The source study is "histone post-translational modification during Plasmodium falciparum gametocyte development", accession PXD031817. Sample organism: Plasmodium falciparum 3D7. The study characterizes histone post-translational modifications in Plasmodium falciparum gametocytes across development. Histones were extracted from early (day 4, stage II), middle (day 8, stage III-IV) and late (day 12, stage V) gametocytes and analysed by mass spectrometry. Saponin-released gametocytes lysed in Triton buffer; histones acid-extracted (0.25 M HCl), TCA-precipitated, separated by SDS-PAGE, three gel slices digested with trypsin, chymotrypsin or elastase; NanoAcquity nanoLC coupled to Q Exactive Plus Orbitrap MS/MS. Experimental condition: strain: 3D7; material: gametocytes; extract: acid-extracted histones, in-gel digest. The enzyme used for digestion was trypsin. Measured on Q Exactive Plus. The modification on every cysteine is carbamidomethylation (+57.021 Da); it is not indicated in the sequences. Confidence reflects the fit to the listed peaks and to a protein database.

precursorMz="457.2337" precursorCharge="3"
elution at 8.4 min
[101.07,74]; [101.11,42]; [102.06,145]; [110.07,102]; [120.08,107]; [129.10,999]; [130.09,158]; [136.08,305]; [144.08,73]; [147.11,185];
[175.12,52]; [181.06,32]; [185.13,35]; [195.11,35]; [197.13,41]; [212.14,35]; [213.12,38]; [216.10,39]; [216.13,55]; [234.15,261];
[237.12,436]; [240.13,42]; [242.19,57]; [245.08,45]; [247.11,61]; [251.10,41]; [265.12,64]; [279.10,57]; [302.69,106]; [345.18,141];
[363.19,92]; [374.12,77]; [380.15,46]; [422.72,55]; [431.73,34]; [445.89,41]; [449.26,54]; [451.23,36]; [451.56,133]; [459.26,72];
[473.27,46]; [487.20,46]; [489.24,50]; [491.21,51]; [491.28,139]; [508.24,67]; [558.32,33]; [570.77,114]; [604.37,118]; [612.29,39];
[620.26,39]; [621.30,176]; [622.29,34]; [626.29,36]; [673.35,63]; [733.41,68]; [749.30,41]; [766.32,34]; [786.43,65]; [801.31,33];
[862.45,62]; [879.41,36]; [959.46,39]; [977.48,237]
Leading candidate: KTYDEELKESK
ID confidence: 99%
Modified residues: none; Molecular formula: C59H96N14O23; Theoretical neutral mass: 1368.6773 Da; Mass error: +1.5 ppm; Matched intensity: 83%; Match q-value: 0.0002; Protein: LCCL domain-containing protein (PF3D7_1475500, Q8IK83); Order not shown by the fragments: none
Fragment ions:
ion	m/z
a1	101.11
imm(E)	102.06
y1-H2O	129.10
y1-NH3	130.09
imm(Y)	136.08
y1	147.11
b2-H2O	212.14
b2-NH3	213.12
y2-H2O	216.13
y2	234.15
int(TY-CO)	237.12
int(LK)	242.19
int(DE)	245.08
int(TY-H2O)	247.11
int(YD-CO)	251.10
int(TY)	265.12
int(YD)	279.10
y5++	302.69
y3-H2O	345.18
y3	363.19
int(DEE)	374.12
int(TYD)	380.15
y7-H2O++	422.72
y7++	431.73
p-H2O+++	451.23
p-NH3+++	451.56
y4-H2O	473.27
int(DEEL)	487.20
y8++	489.24
b4-NH3	491.21
y4	491.28
b4	508.24
y9++	570.77
y5	604.37
b10++	612.29
b5-NH3	620.26
y10++	621.30
y6	733.41
b6-NH3	749.30
b6	766.32
y7	862.45
b7	879.41
y8-H2O	959.46
y8	977.48